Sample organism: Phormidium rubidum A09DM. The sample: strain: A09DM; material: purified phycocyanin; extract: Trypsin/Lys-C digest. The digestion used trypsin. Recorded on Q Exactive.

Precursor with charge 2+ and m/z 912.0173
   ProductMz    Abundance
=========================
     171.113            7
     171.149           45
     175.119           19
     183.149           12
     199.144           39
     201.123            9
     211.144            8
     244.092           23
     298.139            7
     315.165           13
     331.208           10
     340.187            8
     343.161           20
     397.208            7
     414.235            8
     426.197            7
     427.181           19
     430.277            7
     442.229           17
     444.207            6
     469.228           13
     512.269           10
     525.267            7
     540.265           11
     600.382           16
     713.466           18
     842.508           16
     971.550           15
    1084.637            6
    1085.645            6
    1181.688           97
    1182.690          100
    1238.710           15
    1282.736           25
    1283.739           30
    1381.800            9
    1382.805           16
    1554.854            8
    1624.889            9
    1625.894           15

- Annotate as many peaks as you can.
  175.12 is y1, 331.21 is y3, 430.28 is y4, 600.38 is y6, 713.47 is y7, 842.51 is y8, 971.55 is y9, 1084.64 is y10, 1181.69 is y11, 1282.74 is y12, 1381.80 is y13, 1624.89 is y16, 199.14 is b2, 442.23 is b5, 171.15 is a2, 414.24 is a5, 171.11 is internal-VA, 183.15 is internal-PI-CO, 201.12 is internal-VT, 211.14 is internal-PI, 244.09 is internal-AGD, 340.19 is internal-PIE, 343.16 is internal-VAGD, 469.23 is internal-PIEE, 1085.65 is y10 13C, 1182.69 is y11 13C, 1283.74 is y12 13C, 1625.89 is y16 13C

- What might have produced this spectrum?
  VVAGDVTPIEEIGLVGVR
Est. probability: 99%
Other candidates: -